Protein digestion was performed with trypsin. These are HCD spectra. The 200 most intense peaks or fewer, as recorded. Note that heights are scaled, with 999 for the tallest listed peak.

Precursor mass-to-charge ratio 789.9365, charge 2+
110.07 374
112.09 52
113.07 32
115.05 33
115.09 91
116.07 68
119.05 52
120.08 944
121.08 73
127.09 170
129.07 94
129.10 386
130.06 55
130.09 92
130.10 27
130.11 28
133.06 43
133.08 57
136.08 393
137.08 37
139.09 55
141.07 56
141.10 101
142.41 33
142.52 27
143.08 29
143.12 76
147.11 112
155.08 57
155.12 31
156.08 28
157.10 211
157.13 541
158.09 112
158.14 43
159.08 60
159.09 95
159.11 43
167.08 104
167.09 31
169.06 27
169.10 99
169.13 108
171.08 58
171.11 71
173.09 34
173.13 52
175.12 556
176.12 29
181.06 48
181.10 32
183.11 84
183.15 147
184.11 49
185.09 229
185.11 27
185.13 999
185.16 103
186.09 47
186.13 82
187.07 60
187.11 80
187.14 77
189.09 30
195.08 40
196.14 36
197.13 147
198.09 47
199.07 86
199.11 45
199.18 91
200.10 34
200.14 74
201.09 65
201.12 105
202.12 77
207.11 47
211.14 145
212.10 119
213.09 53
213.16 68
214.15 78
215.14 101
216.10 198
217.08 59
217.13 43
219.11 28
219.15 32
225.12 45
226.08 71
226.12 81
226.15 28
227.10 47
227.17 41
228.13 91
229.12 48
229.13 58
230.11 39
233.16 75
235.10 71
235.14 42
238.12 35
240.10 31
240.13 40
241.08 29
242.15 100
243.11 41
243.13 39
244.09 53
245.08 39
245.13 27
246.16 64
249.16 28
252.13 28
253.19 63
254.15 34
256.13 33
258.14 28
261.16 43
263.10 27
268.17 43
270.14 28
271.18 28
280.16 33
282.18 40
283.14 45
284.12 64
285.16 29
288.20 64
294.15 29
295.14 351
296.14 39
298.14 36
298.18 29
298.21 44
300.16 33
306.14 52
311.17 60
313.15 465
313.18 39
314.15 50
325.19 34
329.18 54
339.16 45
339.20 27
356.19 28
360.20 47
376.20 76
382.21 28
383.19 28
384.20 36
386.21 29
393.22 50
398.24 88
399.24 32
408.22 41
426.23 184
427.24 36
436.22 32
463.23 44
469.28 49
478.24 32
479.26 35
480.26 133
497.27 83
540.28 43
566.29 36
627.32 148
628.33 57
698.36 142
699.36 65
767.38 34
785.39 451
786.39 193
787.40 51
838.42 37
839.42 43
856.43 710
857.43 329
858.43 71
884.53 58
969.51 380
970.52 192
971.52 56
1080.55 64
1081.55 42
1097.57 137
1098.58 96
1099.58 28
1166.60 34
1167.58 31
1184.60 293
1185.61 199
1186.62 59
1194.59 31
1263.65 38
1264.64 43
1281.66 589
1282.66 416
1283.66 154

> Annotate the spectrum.
m/z 175.12: y1 +R
m/z 246.16: y2 +A
m/z 393.22: y3 +F
m/z 480.26: y4 +S
m/z 627.32: y5 +F
m/z 698.36: y6 +A
m/z 785.39: y7 +S
m/z 856.43: y8 +A
m/z 969.51: y9 +L
m/z 1097.57: y10 +Q
m/z 1184.60: y11 +S
m/z 1281.66: y12 +P
m/z 185.13: b2 +IA
m/z 298.21: b3 +L
m/z 158.09: y1-NH3
m/z 229.13: y2-NH3
m/z 376.20: y3-NH3
m/z 463.23: y4-NH3
m/z 767.38: y7-H2O
m/z 384.20: y7-H2O^2+
m/z 838.42: y8-H2O
m/z 1080.55: y10-NH3
m/z 540.28: y10-H2O^2+
m/z 1166.60: y11-H2O
m/z 1167.58: y11-NH3
m/z 1263.65: y12-H2O
m/z 1264.64: y12-NH3
m/z 157.13: a2
m/z 141.07: internal-AS-H2O
m/z 157.10: internal-PS-CO
m/z 159.08: internal-AS
m/z 167.08: internal-PS-H2O
m/z 183.15: internal-LP-CO
m/z 185.09: internal-PS
m/z 198.09: internal-SQ-H2O
m/z 207.11: internal-FS-CO
m/z 211.14: internal-LP
m/z 212.10: internal-ASA-H2O
m/z 214.15: internal-QL-CO
m/z 216.10: internal-SQ
m/z 219.11: internal-AF
m/z 230.11: internal-ASA
m/z 235.10: internal-FS
m/z 242.15: internal-QL
m/z 280.16: internal-LPS-H2O
m/z 282.18: internal-ALP
m/z 295.14: internal-PSQ-H2O
m/z 298.18: internal-LPS
m/z 306.14: internal-SAF
m/z 311.17: internal-SQL-H2O
m/z 313.15: internal-PSQ
m/z 313.18: internal-QLA
m/z 329.18: internal-SQL
m/z 426.23: internal-LPSQ
m/z 497.27: internal-PSQLA
m/z 112.09: imm(R-NH3)
m/z 120.08: imm(F)
m/z 121.08: imm(F) isotope
m/z 158.14: a2 isotope
m/z 176.12: y1 isotope
m/z 186.13: b2 isotope
m/z 296.14: internal-PSQ-H2O isotope
m/z 314.15: internal-PSQ isotope
m/z 427.24: internal-LPSQ isotope
m/z 628.33: y5 isotope
m/z 699.36: y6 isotope
m/z 786.39: y7 isotope
m/z 787.40: y7 2nd isotope
m/z 857.43: y8 isotope
m/z 858.43: y8 2nd isotope
m/z 970.52: y9 isotope
m/z 971.52: y9 2nd isotope
m/z 1081.55: y10-NH3 isotope
m/z 1098.58: y10 isotope
m/z 1099.58: y10 2nd isotope
m/z 1185.61: y11 isotope
m/z 1282.66: y12 isotope
m/z 1283.66: y12 2nd isotope

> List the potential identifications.
IALPSQLASAFSFAR
Probability correct: 99%
Close rivals: none close